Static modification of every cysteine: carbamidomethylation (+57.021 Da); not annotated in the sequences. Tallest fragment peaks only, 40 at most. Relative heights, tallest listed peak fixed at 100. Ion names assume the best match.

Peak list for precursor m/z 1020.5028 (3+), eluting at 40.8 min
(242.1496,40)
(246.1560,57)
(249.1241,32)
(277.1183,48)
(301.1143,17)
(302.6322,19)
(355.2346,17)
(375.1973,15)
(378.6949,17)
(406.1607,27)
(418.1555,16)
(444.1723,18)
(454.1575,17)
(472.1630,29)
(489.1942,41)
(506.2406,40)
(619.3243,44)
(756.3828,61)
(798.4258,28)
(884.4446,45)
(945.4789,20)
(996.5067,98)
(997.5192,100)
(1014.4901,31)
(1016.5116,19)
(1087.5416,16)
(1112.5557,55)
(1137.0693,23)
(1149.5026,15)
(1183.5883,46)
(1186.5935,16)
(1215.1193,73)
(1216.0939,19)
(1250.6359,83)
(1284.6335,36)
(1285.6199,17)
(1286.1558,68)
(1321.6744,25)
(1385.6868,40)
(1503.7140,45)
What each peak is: y2 at 246.1560, y3 at 375.1973, y4 at 506.2406, y5 at 619.3243, y6 at 756.3828, y6^2 at 378.6949, y7 at 884.4446, y8 at 997.5192, y9 at 1112.5557, y10 at 1183.5883, y11 at 1284.6335, y12 at 1385.6868, y20^2 at 1137.0693, y21^2 at 1186.5935, y22^2 at 1215.1193, y23^2 at 1250.6359, y24^2 at 1286.1558, y25^2 at 1321.6744, b4 at 418.1555, b5 at 489.1942, b11 at 1014.4901, b5-NH3 at 472.1630, int LQ at 242.1496, int TF at 249.1241, int FE at 277.1183, int DNA at 301.1143
Candidates: {"STDNAAAGVARPSTFEVTTADLQHLMEAR": "confident"}
Molecular formula: C128H207N39O46S; Precursor mass error: +2.9 ppm; Matched intensity: 74%; Source protein: Calcium-transporting ATPase (EmuJ_001191500, A0A068XUQ1); Residues: 6-34; Observed mass: 3058.487 Da

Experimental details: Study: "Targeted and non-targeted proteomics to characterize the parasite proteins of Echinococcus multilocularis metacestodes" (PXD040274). The material is from Echinococcus multilocularis. Conditions of this sample: material: metacestode vesicle tissue; method: nanoLC C18, Q Exactive, data-dependent label-free. The protease used was trypsin. Peptides were fragmented with HCD.